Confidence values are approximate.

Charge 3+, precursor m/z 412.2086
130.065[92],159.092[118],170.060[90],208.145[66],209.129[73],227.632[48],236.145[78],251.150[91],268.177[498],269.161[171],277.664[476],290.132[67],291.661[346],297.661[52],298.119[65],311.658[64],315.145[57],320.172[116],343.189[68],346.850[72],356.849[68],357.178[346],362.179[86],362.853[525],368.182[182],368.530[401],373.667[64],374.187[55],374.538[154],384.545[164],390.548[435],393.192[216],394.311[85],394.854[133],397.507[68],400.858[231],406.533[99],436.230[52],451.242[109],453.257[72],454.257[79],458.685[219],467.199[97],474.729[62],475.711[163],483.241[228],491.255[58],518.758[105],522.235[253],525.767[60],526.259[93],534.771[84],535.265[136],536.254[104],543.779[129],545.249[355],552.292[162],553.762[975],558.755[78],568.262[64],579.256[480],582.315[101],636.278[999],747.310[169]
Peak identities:
y3+ +RSM: 393.192
y4+ +E: 522.235
y5+ +G: 579.256
y5++: 290.132
y6+ +G: 636.278
y8++ +WQ: 475.711
y9++ +R: 553.762
b3++ +KRW: 236.145
y7-NH3+: 747.310
y7-H2O++: 373.667
y8-NH3++: 467.199
y9-NH3++: 545.249
b2-NH3+: 268.177
b3-NH3+: 454.257
b3-NH3++: 227.632
b4-NH3+: 582.315
b4-NH3++: 291.661
b5-NH3++: 320.172
b8-NH3++: 491.255
b9-NH3++: 534.771
parent-NH3+++: 406.533
WQ internal: 315.145
RW internal: 343.189
Imm-W: 159.092
Best candidate: KRWQGGERSM, very strong
Modified residues: none
Molecular formula: C51H83N19O15S
Bond coverage: 7 of 9
Source protein: Scaffold attachment factor B1 (SAFB, Q15424)
Species: Homo sapiens
Observed mass: 1233.604 Da
Order not fixed by the main ion series: R8-M10

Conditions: The analysed material came from Homo sapiens. Conditions of this sample: material: CD34-enriched hematopoietic progenitor cells from mobilized blood; clinical group: benign (no hematological malignancy); extract: HLA class I peptides (W6/32 immunoaffinity); method: nano-LC-MS/MS, Orbitrap Fusion Lumos, CID, positive. The samples were not digested with a protease. Fragmentation | CID.